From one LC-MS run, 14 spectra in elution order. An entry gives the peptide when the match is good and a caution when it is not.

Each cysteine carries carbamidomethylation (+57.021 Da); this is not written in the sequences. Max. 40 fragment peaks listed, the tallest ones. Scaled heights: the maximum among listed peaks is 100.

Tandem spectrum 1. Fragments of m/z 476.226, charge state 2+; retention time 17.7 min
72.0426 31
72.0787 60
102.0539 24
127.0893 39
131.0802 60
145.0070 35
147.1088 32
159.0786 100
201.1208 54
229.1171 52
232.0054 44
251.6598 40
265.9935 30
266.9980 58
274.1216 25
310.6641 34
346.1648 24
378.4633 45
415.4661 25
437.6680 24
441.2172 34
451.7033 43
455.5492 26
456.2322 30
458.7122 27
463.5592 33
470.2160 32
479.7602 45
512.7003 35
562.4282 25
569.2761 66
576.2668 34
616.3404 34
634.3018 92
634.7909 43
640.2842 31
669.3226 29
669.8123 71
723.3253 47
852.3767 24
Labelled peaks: 576.2668 [y5] | 723.3253 [y6] | 852.3767 [y7] | 229.1171 [b2] | 201.1208 [a2] | 72.0787 [immonium V] | 102.0539 [immonium E]
Top hit: VEFNEEGK
Assignment confidence: probable, 90%
Lower-ranked matches: none in contention
Mods: none | Chemical formula: C41H62N10O16 | Monoisotopic mass: 950.4345 Da | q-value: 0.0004 | Precursor neutral mass: 950.437 Da | Order not fixed by the main ion series: N4-K8

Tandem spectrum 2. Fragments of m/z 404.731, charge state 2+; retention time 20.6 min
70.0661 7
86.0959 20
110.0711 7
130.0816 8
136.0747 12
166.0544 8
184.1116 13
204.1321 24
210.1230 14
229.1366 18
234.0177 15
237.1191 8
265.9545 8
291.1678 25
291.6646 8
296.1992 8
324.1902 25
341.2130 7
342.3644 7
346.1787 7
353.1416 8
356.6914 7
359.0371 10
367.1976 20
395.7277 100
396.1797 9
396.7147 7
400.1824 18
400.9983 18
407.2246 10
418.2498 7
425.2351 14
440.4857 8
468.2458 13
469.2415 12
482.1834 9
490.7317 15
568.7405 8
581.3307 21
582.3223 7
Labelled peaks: 204.1321 [y2] | 367.1976 [y3] | 468.2458 [y4] | 581.3307 [y5] | 291.1678 [y5++] | 341.2130 [b3] | 210.1230 [b2-H2O] | 324.1902 [b3-NH3] | 425.2351 [b4-NH3] | 395.7277 [parent-H2O++] | 86.0959 [immonium L/I] | 136.0747 [immonium Y]
Top hit: QVLTYGK
Assignment confidence: probable, 90%
Lower-ranked matches: none in contention
Mods: none | Chemical formula: C37H61N9O11 | Monoisotopic mass: 807.4491 Da | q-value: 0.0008 | Precursor neutral mass: 807.447 Da | Order not fixed by the main ion series: Q1-V2, G6-K7

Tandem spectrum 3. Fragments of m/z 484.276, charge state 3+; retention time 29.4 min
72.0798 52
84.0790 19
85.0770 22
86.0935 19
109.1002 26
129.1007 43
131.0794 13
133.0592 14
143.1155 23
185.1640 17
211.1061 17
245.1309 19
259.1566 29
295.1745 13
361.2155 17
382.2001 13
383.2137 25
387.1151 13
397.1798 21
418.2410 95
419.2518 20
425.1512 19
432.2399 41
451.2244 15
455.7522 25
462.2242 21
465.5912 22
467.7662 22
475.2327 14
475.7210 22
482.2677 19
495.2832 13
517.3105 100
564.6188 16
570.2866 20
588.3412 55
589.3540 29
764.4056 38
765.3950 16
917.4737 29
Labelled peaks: 361.2155 [y3] | 418.2410 [y4] | 517.3105 [y5] | 259.1566 [y5++] | 588.3412 [y6] | 482.2677 [b6] | 764.4056 [b9] | 432.2399 [b10++] | 467.7662 [b11++] | 917.4737 [b11-NH3] | 72.0798 [immonium V]
Top hit: KAPGGAPANVAVGVSR
Assignment confidence: probable, 90%
Lower-ranked matches: none in contention
Mods: none | Chemical formula: C62H107N21O19 | Monoisotopic mass: 1449.8052 Da | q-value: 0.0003 | Precursor neutral mass: 1449.806 Da | Order not fixed by the main ion series: K1-A6, P7-N9, V14-R16

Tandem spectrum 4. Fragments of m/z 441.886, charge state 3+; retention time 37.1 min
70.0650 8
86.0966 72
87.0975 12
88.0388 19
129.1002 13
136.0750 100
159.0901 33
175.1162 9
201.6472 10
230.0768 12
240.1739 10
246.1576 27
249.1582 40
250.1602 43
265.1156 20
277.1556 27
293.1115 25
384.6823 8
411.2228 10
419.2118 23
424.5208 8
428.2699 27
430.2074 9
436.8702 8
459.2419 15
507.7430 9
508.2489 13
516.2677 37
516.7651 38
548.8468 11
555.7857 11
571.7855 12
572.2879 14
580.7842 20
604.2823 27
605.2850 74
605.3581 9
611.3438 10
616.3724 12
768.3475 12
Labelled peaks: 175.1162 [y1] | 616.3724 [y5] | 459.2419 [y7++] | 516.2677 [y8++] | 580.7842 [y9++] | 293.1115 [b2] | 571.7855 [y9-H2O++] | 265.1156 [a2] | 88.0388 [immonium D] | 136.0750 [immonium Y] | 159.0901 [immonium W] | 516.7651 [y8++ isotope] | 572.2879 [y9-H2O++ isotope]
Top hit: YENDWDVVKR
Assignment confidence: confident, 99%
Lower-ranked matches: none in contention
Mods: none | Chemical formula: C59H86N16O19 | Monoisotopic mass: 1322.6255 Da | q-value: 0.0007 | Precursor neutral mass: 1322.636 Da | Order not fixed by the main ion series: D4-W5, D6-K9

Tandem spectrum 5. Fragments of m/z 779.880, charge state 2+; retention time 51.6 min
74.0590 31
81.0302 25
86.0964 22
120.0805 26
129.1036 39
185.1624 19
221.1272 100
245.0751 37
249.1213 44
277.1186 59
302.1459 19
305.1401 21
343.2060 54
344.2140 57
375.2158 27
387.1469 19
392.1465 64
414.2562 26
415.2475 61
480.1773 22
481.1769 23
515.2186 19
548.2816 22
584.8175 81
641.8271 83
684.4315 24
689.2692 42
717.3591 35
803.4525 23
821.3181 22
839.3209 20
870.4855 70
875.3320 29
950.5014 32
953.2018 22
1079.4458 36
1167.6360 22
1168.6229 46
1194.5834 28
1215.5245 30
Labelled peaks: 684.4315 [y6] | 870.4855 [y8] | 1167.6360 [y11] | 641.8271 [y12++] | 277.1186 [b2] | 392.1465 [b3] | 689.2692 [b6] | 875.3320 [b8] | 129.1036 [y1-H2O] | 249.1213 [a2] | 86.0964 [immonium L/I] | 120.0805 [immonium F]
Top hit: FEDPAEGEPVLVEK
Assignment confidence: probable, 90%
Lower-ranked matches: none in contention
Mods: none | Chemical formula: C70H107N15O25 | Monoisotopic mass: 1557.7563 Da | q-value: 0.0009 | Precursor neutral mass: 1557.745 Da | Order not fixed by the main ion series: F1-E2, P4-E6, G7-E8, P9-K14

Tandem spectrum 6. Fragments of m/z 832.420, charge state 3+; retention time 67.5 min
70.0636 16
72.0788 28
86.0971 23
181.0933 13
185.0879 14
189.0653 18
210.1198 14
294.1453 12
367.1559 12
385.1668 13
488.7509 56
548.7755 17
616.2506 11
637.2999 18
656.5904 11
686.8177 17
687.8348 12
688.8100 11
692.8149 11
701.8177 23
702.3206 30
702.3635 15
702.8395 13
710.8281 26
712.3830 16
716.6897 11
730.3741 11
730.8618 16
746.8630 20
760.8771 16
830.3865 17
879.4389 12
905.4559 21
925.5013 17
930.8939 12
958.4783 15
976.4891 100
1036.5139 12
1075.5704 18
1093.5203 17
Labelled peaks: 879.4389 [y8] | 976.4891 [y9] | 488.7509 [y9++] | 1075.5704 [y10] | 730.3741 [y14++] | 905.4559 [b8] | 1093.5203 [b10] | 710.8281 [b13++] | 958.4783 [y9-H2O] | 637.2999 [b12-H2O++] | 701.8177 [b13-H2O++] | 70.0636 [immonium P] | 72.0788 [immonium V] | 86.0971 [immonium L/I] | 702.3206 [b13-H2O++ isotope]
Top hit: FSLSHSVFMGPTEVPSQSSETIK
Assignment confidence: probable, 90%
Lower-ranked matches: none in contention
Mods: none | Chemical formula: C110H171N27O37S | Monoisotopic mass: 2494.2050 Da | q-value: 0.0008 | Precursor neutral mass: 2494.238 Da | Order not fixed by the main ion series: F1-F8, P11-E13, S16-K23

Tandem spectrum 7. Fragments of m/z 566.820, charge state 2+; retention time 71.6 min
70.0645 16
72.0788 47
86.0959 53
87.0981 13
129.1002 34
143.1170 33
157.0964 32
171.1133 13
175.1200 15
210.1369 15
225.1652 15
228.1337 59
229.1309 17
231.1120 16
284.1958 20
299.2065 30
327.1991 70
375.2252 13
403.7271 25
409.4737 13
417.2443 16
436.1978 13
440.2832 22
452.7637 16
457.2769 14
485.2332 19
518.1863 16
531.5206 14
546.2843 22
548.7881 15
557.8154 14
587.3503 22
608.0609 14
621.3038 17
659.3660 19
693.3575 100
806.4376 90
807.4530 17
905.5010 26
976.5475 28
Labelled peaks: 175.1200 [y1] | 417.2443 [y3] | 546.2843 [y4] | 693.3575 [y5] | 806.4376 [y6] | 403.7271 [y6++] | 905.5010 [y7] | 976.5475 [y8] | 157.0964 [b2] | 228.1337 [b3] | 327.1991 [b4] | 440.2832 [b5] | 587.3503 [b6] | 129.1002 [a2] | 299.2065 [a4] | 557.8154 [parent-H2O++] | 143.1170 [VA-CO internal] | 171.1133 [VA internal] | 284.1958 [AVI internal] | 72.0788 [immonium V] | 86.0959 [immonium L/I] | 87.0981 [immonium L/I isotope]
Top hit: GVAVIFEEIR
Assignment confidence: confident, 99%
Lower-ranked matches: none in contention
Mods: none | Chemical formula: C52H85N13O15 | Monoisotopic mass: 1131.6288 Da | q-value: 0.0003 | Precursor neutral mass: 1131.625 Da | Order not fixed by the main ion series: G1-V2, E8-I9

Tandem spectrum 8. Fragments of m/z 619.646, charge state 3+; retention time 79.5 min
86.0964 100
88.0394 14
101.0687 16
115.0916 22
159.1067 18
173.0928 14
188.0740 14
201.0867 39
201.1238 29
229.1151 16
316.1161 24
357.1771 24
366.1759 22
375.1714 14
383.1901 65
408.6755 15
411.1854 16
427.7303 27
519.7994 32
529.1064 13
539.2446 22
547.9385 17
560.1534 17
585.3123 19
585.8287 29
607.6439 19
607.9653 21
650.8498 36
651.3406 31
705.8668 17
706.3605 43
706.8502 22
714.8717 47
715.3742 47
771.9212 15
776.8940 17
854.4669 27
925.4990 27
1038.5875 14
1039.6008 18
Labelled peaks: 854.4669 [y8] | 925.4990 [y9] | 1038.5875 [y10] | 519.7994 [y10++] | 585.3123 [y11++] | 650.8498 [y12++] | 714.8717 [y13++] | 201.0867 [b2] | 316.1161 [b3] | 776.8940 [b14++] | 201.1238 [y4-NH3++] | 705.8668 [y13-H2O++] | 706.3605 [y13-NH3++] | 411.1854 [b4-H2O] | 539.2446 [b5-H2O] | 173.0928 [a2] | 357.1771 [DIQ internal] | 366.1759 [EVH internal] | 86.0964 [immonium L/I] | 88.0394 [immonium D] | 715.3742 [y13++ isotope]
Top hit: EADIQMMLAAEVHLGTK
Assignment confidence: confident, 99%
Lower-ranked matches: none in contention
Mods: none | Chemical formula: C79H133N21O26S2 | Monoisotopic mass: 1855.9172 Da | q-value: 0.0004 | Precursor neutral mass: 1855.916 Da | Order not fixed by the main ion series: E1-A2, A10-L14, G15-K17

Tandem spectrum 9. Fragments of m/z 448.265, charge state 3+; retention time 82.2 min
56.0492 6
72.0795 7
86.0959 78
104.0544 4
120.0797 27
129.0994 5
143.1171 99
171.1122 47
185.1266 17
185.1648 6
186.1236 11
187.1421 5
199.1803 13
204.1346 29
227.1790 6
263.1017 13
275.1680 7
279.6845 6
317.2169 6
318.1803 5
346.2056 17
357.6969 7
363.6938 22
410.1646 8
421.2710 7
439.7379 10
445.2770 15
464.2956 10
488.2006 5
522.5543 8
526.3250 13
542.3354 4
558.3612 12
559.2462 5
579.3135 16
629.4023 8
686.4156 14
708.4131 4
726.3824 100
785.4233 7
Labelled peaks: 275.1680 [y3] | 346.2056 [y4] | 445.2770 [y5] | 558.3612 [y6] | 279.6845 [y6++] | 629.4023 [y7] | 686.4156 [y8] | 227.1790 [b2] | 526.3250 [b5] | 785.4233 [b8] | 199.1803 [a2] | 72.0795 [immonium V] | 86.0959 [immonium L/I] | 104.0544 [immonium M]
Top hit: LIALDMGALVAGAK
Assignment confidence: probable, 95%
Lower-ranked matches: none in contention
Mods: none | Chemical formula: C60H107N15O17S | Monoisotopic mass: 1341.7690 Da | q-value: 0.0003 | Precursor neutral mass: 1341.773 Da | Order not fixed by the main ion series: A3-D5, G12-K14

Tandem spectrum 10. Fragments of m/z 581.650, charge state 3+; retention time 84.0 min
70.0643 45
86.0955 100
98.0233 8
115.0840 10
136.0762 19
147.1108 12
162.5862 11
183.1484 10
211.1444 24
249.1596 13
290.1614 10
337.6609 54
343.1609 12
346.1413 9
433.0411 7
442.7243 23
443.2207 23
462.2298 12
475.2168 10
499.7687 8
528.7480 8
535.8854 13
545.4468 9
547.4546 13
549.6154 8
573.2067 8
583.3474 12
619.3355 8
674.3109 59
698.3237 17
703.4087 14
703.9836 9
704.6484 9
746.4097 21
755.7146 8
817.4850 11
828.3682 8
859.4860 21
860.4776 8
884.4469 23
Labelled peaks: 462.2298 [y4] | 674.3109 [y6] | 337.6609 [y6++] | 884.4469 [y8] | 442.7243 [y8++] | 583.3474 [b5] | 746.4097 [b6] | 859.4860 [b7] | 183.1484 [IP-CO internal] | 211.1444 [IP internal] | 70.0643 [immonium P] | 86.0955 [immonium L/I] | 136.0762 [immonium Y]
Top hit: LDQLIYIPLPDEASR
Assignment confidence: probable, 90%
Lower-ranked matches: none in contention
Mods: none | Chemical formula: C79H127N19O25 | Monoisotopic mass: 1741.9251 Da | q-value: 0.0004 | Precursor neutral mass: 1741.928 Da | Order not fixed by the main ion series: L1-I5, P8-L9, P10-D11, E12-R15

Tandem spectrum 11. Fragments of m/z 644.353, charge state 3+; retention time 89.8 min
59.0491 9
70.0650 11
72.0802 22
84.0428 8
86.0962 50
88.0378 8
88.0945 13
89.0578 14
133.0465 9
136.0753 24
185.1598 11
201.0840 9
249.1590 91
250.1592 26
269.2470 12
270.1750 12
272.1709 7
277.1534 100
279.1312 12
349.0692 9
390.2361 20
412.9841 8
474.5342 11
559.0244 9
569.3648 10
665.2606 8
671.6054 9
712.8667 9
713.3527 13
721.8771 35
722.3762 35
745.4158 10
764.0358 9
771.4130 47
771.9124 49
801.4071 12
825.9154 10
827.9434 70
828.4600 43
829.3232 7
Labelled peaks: 771.4130 [y13++] | 827.9434 [y14++] | 277.1534 [b2] | 390.2361 [b3] | 721.8771 [b12++] | 713.3527 [y12-NH3++] | 712.8667 [b12-H2O++] | 249.1590 [a2] | 70.0650 [immonium P] | 72.0802 [immonium V] | 84.0428 [immonium E-H2O] | 86.0962 [immonium L/I] | 136.0753 [immonium Y] | 722.3762 [b12++ isotope] | 771.9124 [y13++ isotope]
Top hit: LYLVGLCPHELFQLTK
Assignment confidence: possible, 60%
Lower-ranked matches: none in contention
Precursor neutral mass: 1930.037 Da

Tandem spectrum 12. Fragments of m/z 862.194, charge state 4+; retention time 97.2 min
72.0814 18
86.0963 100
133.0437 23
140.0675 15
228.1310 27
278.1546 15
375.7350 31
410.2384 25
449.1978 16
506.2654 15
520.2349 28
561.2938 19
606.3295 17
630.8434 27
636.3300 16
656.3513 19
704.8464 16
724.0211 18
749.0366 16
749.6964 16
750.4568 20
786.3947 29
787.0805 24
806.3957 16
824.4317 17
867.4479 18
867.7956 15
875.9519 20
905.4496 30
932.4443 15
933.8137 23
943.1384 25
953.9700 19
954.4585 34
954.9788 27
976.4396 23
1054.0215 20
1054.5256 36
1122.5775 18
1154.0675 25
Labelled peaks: 449.1978 [y3] | 520.2349 [y4] | 976.4396 [y8] | 953.9700 [y15++] | 636.3300 [y15+++] | 1154.0675 [y19++] | 932.4443 [y23+++] | 750.4568 [b8] | 375.7350 [b8++] | 506.2654 [b10++] | 1054.0215 [b19++] | 1122.5775 [b20++] | 786.3947 [b21+++] | 905.4496 [b24+++] | 943.1384 [b25+++] | 561.2938 [b11-H2O++] | 704.8464 [b14-H2O++] | 410.2384 [PGGVV internal] | 72.0814 [immonium V] | 86.0963 [immonium L/I] | 133.0437 [immonium C(cam)] | 1054.5256 [b19++ isotope]
Top hit: ALRPGGVVCTQAESIWLHMHIIEDIVANCR
Assignment confidence: probable, 90%
Lower-ranked matches: none in contention
Mods: only the fixed ones | Chemical formula: C149H241N45O43S3 | Monoisotopic mass: 3444.7217 Da | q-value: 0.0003 | Precursor neutral mass: 3444.747 Da | Order not fixed by the main ion series: A1-V7, C9-T10, A12-I15, W16-M19, E23-D24, N28-R30

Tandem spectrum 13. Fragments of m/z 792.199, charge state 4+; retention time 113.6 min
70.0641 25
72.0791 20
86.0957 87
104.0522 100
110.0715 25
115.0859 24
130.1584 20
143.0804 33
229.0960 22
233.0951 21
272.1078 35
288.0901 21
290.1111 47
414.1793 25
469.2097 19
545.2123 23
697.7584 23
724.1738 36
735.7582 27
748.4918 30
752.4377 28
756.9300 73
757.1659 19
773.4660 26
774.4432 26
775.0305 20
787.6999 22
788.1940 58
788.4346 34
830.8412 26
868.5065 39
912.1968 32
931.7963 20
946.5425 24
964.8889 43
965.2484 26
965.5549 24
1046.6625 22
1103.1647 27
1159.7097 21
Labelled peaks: 748.4918 [y14++] | 1103.1647 [y21++] | 1159.7097 [y22++] | 773.4660 [y22+++] | 868.5065 [y25+++] | 912.1968 [y26+++] | 964.8889 [y28+++] | 143.0804 [b2] | 414.1793 [b5-H2O] | 545.2123 [b6-H2O] | 115.0859 [a2] | 787.6999 [parent-H2O++++] | 233.0951 [TM internal] | 70.0641 [immonium P] | 72.0791 [immonium V] | 86.0957 [immonium L/I] | 104.0522 [immonium M] | 110.0715 [immonium H]
Top hit: AAMGTMDGIIDTVSAVHPLLPLIGLLKPHGK
Assignment confidence: possible, 60%
Lower-ranked matches: none in contention
Precursor neutral mass: 3164.767 Da

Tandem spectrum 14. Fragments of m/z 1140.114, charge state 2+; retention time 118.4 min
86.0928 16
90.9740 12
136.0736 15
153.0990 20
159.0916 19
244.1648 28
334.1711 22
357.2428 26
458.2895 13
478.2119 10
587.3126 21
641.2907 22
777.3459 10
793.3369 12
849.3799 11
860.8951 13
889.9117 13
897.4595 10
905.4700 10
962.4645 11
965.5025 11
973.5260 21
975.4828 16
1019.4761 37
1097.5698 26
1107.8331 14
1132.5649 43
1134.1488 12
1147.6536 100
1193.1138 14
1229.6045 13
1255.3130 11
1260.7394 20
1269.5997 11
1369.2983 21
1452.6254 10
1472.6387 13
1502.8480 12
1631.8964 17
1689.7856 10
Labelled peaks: 244.1648 [y2] | 357.2428 [y3] | 458.2895 [y4] | 1147.6536 [y10] | 1260.7394 [y11] | 1502.8480 [y13] | 1631.8964 [y14] | 973.5260 [y16++] | 334.1711 [b3] | 777.3459 [b6] | 1019.4761 [b8] | 1132.5649 [b9] | 1229.6045 [b10] | 153.0990 [b2-H2O] | 86.0928 [immonium L/I] | 136.0736 [immonium Y] | 159.0916 [immonium W]
Top hit: GIYWQEELIPFFQAVTLPK
Assignment confidence: confident, 99%
Lower-ranked matches: none in contention
Mods: none | Chemical formula: C112H163N23O28 | Monoisotopic mass: 2278.2038 Da | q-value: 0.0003 | Precursor neutral mass: 2278.213 Da | Order not fixed by the main ion series: G1-Y3, W4-Q5, E7-L8, F11-V15, P18-K19

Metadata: The sample material stems from Morus alba. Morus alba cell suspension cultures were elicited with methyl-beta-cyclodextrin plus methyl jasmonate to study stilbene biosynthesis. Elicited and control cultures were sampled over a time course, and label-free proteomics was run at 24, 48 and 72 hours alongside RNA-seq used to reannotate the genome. Sample details: material: suspension culture cells; extract: total protein, phenol extraction, tryptic digest; time: 24 h. The peptides result from digestion with trypsin. Which instrument and fragmentation? 6550 iFunnel Q-TOF LC/MS and CID.